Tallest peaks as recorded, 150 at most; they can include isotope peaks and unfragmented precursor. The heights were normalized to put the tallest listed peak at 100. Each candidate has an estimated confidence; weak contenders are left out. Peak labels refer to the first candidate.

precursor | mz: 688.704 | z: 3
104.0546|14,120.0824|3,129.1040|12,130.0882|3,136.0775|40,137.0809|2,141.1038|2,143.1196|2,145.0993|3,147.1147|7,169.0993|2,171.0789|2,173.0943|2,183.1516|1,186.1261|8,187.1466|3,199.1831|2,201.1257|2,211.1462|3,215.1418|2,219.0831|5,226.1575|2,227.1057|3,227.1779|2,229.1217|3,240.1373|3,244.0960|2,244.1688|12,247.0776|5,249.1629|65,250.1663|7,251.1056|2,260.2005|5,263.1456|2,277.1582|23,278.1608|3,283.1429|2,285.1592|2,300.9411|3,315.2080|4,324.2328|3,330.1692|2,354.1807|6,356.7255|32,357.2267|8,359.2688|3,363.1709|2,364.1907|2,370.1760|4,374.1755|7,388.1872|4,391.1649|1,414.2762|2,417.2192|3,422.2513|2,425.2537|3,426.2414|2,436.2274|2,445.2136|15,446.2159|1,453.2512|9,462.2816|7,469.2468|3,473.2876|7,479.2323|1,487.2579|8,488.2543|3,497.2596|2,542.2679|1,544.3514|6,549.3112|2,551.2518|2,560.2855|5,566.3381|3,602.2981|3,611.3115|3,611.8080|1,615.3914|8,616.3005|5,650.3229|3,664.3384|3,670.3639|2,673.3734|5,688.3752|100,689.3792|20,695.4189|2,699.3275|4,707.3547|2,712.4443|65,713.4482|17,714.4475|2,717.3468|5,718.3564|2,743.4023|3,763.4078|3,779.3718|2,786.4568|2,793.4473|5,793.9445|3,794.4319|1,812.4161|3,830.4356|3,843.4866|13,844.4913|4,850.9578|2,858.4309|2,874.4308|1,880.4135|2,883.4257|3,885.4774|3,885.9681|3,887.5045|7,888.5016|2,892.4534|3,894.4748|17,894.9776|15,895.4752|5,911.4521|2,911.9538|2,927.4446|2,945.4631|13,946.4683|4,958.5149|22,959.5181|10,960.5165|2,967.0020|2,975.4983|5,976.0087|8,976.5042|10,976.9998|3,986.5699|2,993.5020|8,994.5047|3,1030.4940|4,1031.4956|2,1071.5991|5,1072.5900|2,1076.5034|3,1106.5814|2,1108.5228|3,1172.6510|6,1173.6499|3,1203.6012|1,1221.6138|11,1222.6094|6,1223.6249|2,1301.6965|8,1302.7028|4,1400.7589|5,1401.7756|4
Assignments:
y1	147.1147
y2	260.2005
y3	359.2688
y5	544.3514
y6	615.3914
y7	712.4443
y7++	356.7255
y8	843.4866
y8++	422.2513
y9	958.5149
y10	1071.5991
y11	1172.6510
y12	1301.6965
y13	1400.7589
y15++	793.4473
y16++	850.9578
y17++	894.4748
y18++	976.0087
b2	277.1582
b3	364.1907
b6	664.3384
b7	763.4078
b8	892.4534
b9	993.5020
b9++	497.2596
b10	1106.5814
b11	1221.6138
b11++	611.3115
y1-H2O	129.1040
y1-NH3	130.0882
y7-NH3	695.4189
y17-H2O++	885.4774
y17-NH3++	885.9681
y18-H2O++	967.0020
b9-H2O	975.4983
b9-H2O++	488.2543
b11-H2O	1203.6012
a2	249.1629
int PA-CO	141.1038
int PA	169.0993
int GK	186.1261
int TI-CO	187.1466
int VE-CO	201.1257
int TI	215.1418
int DM-CO	219.0831
int VE	229.1217
int PAA	240.1373
int DM	247.0776
int YS	251.1056
int ANV	285.1592
int VET	330.1692
int PAAN	354.1807
int SDGK	388.1872
int PAANV	453.2512
int PAANVL	566.3381
immonium M	104.0546
immonium Y	136.0775
immonium Y M+1	137.0809
a2 M+1	250.1663
b2 M+1	278.1608
y7++ M+1	357.2267
b11++ M+1	611.8080
y7 M+1	713.4482
y7 M+2	714.4475
y15++ M+1	793.9445
y8 M+1	844.4913
y17++ M+1	894.9776
y17++ M+2	895.4752
y9 M+1	959.5181
y9 M+2	960.5165
y18++ M+1	976.5042
y18++ M+2	976.9998
b9 M+1	994.5047
y11 M+1	1173.6499
b11 M+1	1222.6094
y12 M+1	1302.7028
Call: IYSDGKVETIDMPAANVLK
Chance of being right: 99%
Not ruled out: none
Mods: none; Formula: C91H150N22O30S; Share of listed intensity explained: 63%; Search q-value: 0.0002; Species: Carnobacterium maltaromaticum; Stretches of unproven order: G5-K6, A15-N16

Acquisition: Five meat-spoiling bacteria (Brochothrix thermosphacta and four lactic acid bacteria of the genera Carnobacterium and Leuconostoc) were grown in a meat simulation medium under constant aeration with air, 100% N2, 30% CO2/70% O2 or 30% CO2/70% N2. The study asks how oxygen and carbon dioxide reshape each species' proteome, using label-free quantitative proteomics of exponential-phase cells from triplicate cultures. Sample details: material: bacterial cells; medium: meat simulation medium; time: exponential growth phase. Protease: trypsin. Instrument: Q Exactive HF-X, HCD.